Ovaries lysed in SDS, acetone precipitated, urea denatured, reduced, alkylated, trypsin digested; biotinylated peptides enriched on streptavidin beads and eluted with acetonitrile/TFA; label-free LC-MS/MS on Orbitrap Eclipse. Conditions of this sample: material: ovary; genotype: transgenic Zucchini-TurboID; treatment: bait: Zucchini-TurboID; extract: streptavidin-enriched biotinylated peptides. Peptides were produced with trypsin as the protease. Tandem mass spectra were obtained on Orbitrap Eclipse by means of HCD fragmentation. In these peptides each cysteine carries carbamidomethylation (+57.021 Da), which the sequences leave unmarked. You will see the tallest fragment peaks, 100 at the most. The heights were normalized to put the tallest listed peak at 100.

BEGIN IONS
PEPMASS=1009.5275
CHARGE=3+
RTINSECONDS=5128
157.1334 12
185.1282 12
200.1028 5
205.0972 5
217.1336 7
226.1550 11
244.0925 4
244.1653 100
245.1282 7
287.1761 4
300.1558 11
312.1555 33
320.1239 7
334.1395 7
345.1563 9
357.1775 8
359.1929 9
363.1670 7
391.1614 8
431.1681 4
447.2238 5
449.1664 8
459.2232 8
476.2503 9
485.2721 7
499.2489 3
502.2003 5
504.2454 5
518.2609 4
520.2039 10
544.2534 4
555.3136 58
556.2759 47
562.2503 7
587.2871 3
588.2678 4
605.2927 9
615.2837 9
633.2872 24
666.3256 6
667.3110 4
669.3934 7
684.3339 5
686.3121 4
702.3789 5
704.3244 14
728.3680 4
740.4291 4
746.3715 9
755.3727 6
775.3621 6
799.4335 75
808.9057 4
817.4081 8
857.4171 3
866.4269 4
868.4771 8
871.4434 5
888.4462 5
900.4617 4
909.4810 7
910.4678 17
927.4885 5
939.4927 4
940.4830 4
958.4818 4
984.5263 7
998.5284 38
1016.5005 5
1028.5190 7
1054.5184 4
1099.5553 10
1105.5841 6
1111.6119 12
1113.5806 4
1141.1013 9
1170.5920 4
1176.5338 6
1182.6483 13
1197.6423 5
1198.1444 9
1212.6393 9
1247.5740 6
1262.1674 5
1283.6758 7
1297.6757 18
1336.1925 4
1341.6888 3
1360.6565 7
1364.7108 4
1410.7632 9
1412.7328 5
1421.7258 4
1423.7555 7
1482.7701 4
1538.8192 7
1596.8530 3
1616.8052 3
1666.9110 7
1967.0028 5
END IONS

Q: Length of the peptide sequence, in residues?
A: 28 residues in total.

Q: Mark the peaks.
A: y2 = 244.1653; y3 = 359.1929; y5 = 555.3136; y6 = 702.3789; y7 = 799.4335; y8 = 927.4885; y9 = 998.5284; y10 = 1111.6119; y11 = 1182.6483; y12 = 1297.6757; y13 = 1410.7632; y14 = 1538.8192; y15 = 1666.9110; y20(2+) = 1105.5841; y21(2+) = 1141.1013; y22(2+) = 1197.6423; y23(2+) = 1262.1674; y26(2+) = 1421.7258; b2 = 185.1282; b3 = 300.1558; b4 = 357.1775; b5 = 504.2454; b6 = 633.2872; b7 = 746.3715; b8 = 817.4081; b9 = 888.4462; b10 = 1016.5005; b11 = 1176.5338; b12 = 1247.5740; b13 = 1360.6565; b15 = 1616.8052; b15(2+) = 808.9057; b18(2+) = 958.4818; y2-H2O = 226.1550; y8-H2O = 909.4810; y8-NH3 = 910.4678; a2 = 157.1334; a5 = 476.2503; a6 = 605.2927; int(AQ) = 200.1028; int(GF) = 205.0972; int(PF-CO) = 217.1336; int(ADG) = 244.0925; int(PF) = 245.1282; int(PVD) = 312.1555; int(DGF) = 320.1239; int(GFE) = 334.1395; int(CAI) = 345.1563; int(ADGF) = 391.1614; int(AAQC) = 431.1681; int(GFEL) = 447.2238; int(DGFE) = 449.1664; int(FPVD) = 459.2232; int(KQLD) = 485.2721; int(PFPVD) = 556.2759; y22(2+) M+1 = 1198.1444

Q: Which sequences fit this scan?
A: IADGFELAAQCAIKQLDAIAQPFPVDPK
Match confidence: near certain, 99%